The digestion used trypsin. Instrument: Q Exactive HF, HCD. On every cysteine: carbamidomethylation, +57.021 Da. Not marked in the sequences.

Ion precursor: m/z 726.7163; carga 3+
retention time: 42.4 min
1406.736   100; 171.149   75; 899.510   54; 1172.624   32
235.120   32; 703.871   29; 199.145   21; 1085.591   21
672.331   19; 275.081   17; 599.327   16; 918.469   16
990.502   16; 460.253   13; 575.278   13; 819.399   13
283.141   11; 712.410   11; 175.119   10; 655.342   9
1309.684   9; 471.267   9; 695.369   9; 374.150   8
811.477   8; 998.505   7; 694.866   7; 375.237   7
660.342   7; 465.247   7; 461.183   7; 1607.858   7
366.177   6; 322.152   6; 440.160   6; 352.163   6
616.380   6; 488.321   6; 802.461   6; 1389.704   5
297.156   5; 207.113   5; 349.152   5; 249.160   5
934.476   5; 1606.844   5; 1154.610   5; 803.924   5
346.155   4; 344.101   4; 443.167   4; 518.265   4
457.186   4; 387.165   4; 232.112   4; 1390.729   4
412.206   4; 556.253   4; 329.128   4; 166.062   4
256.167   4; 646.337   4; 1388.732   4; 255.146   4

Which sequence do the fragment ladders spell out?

The neutral mass of the precursor (m/z 726.7163, 3+) is 2177.127 Da.

Start at 19.018 (water plus a proton) and follow the y series from the C-terminus:
y1 175.119: +156.101 = R
y3 375.237: +200.118 = tentatively L/I + S, or T + V, order unknown
y4 488.321: +113.084 = L/I
y5 616.380: +128.059 = Q
y6 802.461: +186.081 = W
y7 899.510: +97.049 = P
y8 1085.591: +186.081 = W
y9 1172.624: +87.033 = S
y10 1309.684: +137.060 = H
y11 1406.736: +97.052 = P
y13 1606.844: +200.108 = tentatively L/I + S, or T + V, order unknown
Last y ion to MH+: 571.29 = an open gap

b ions: N-terminus first, starting mass one proton (1.007):
b2 199.145: +198.138 = maybe V + V
b3 256.167: +57.022 = G

Across the two ladders, b 256.167 to the complement of y 1606.844: 316.13 = tentatively C(+57.02) + R, order unknown

What the steps support is [gap 198.138]G[gap 316.13][gap 200.108]PHSWPWQL[gap 200.118]R; they leave the rest open. L is written for L/I.

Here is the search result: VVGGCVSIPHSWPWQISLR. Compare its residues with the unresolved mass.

198.138 Da is VV, whose residues add up to 198.137.
316.13 Da is GC(+57.02)V, whose residues add up to 316.121.
200.108 Da is SI, whose residues add up to 200.116.
200.118 Da is SL, whose residues add up to 200.116.
Its calculated mass is 2177.120 Da, and the precursor gives 2177.127.

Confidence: confident
Marked peaks: 175.119 -> y1; 375.237 -> y3; 488.321 -> y4; 616.380 -> y5; 802.461 -> y6; 899.510 -> y7; 1085.591 -> y8; 1172.624 -> y9; 1309.684 -> y10; 655.342 -> y10++; 1406.736 -> y11; 703.871 -> y11++; 1606.844 -> y13; 803.924 -> y13++; 990.502 -> y17++; 199.145 -> b2; 256.167 -> b3; 1154.610 -> y9-H2O; 646.337 -> y10-H2O++; 1388.732 -> y11-H2O; 1389.704 -> y11-NH3; 694.866 -> y11-H2O++; 171.149 -> a2; 235.120 -> int(PH); 275.081 -> int(GGC); 322.152 -> int(PHS); 374.150 -> int(VGGC); 695.369 -> y11-H2O++ isotope; 1607.858 -> y13 isotope